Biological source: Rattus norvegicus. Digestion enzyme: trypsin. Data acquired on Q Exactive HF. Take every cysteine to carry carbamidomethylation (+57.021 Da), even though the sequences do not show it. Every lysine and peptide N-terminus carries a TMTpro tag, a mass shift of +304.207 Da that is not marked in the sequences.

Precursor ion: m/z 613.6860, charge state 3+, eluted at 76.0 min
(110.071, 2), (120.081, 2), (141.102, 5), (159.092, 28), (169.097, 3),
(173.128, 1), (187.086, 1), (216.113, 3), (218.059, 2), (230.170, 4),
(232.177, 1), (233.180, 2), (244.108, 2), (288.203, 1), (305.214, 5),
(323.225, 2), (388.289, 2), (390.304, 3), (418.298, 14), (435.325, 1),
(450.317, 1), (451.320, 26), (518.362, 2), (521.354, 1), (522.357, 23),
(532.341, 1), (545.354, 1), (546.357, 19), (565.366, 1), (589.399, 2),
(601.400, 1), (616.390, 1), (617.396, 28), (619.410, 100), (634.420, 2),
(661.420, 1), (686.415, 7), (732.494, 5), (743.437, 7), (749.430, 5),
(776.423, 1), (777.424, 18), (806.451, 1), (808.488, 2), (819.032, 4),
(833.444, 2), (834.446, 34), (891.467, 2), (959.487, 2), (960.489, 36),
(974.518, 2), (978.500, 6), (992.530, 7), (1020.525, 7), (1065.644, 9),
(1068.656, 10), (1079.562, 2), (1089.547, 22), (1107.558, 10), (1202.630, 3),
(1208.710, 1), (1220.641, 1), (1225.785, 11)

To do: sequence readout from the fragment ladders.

Since the precursor at m/z 613.6860 has charge 3+, its neutral mass is 1838.036 Da.

From a start of water plus a proton (19.018), the y ions read from the C-terminal end:
y1 451.320: +432.302 = K(+304.21)
y2 522.357: +71.037 = A
y3 619.410: +97.053 = P
y4 732.494: +113.084 = L/I
From: last y ion; to: whole peptide (MH+); difference: 1106.55 = an unassigned stretch

b series, read from the N-terminus, beginning at a proton (1.007):
b1 418.298: +417.291 = L/I with the terminal +304.21
b2 546.357: +128.059 = Q
b3 617.396: +71.039 = A
b4 777.424: +160.028 = C(+57.02)
b5 834.446: +57.022 = G
b6 1020.525: +186.079 = W
b7 1107.558: +87.033 = S
b8 1220.641: +113.083 = L/I
From the final b ion to the full peptide (MH+, water subtracted): 600.39 = an unassigned stretch

The peptide LQACGWSLPAK is the match, with a theoretical mass of 1838.037 Da. Telling L from I takes more than these masses.

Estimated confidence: 0.99
Assigned peaks: 141.102 [int(PA-CO)], 159.092 [W immonium], 169.097 [int(PA)], 216.113 [int(GW-CO)], 218.059 [int(CG)], 244.108 [int(GW)], 305.214 [whole tag], 390.304 [a1], 418.298 [b1], 451.320 [y1], 518.362 [a2], 522.357 [y2], 546.357 [b2], 589.399 [a3], 601.400 [y3-H2O], 617.396 [b3], 619.410 [y3], 732.494 [y4], 749.430 [a4], 777.424 [b4], 806.451 [a5], 834.446 [b5], 992.530 [a6], 1020.525 [b6], 1079.562 [a7], 1089.547 [b7-H2O], 1107.558 [b7], 1202.630 [b8-H2O], 1220.641 [b8]